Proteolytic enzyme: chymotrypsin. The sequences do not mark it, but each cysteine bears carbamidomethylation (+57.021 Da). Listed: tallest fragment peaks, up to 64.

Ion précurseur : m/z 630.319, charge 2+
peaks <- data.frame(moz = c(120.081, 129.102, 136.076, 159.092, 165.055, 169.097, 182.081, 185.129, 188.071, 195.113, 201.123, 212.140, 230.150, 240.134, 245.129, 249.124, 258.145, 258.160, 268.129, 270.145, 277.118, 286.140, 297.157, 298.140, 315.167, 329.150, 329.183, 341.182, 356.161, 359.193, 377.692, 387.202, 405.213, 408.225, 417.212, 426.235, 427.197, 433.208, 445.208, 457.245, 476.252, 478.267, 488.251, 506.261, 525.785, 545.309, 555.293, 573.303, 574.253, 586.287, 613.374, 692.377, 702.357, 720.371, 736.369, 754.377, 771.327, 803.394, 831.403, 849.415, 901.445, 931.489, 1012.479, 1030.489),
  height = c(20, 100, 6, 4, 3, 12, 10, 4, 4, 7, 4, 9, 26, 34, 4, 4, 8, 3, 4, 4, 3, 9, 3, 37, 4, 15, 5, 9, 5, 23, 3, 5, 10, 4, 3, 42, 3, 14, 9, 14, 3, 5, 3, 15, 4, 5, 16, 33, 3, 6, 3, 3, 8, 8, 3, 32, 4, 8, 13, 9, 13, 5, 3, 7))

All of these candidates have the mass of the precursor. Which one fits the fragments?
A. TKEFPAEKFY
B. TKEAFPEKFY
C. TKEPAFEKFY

Pick A, TKEFPAEKFY.

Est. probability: 99%
Fragment matches: 182.081 is y_1, 329.150 is y_2, 457.245 is y_3, 586.287 is y_4, 754.377 is y_6, 377.692 is y_6++, 901.445 is y_7, 1030.489 is y_8, 230.150 is b_2, 359.193 is b_3, 506.261 is b_4, 803.394 is b_7, 931.489 is b_8, 736.369 is y_6-H2O, 1012.479 is y_8-H2O, 212.140 is b_2-H2O, 341.182 is b_3-H2O, 488.251 is b_4-H2O, 478.267 is a_4, 298.140 is internal PAE, 329.183 is internal AEK, 387.202 is internal KEF-H2O, 405.213 is internal KEF, 426.235 is internal PAEK, 445.208 is internal EFPA, 476.252 is internal AEKF, 573.303 is internal PAEKF, 120.081 is imm(F), 136.076 is imm(Y)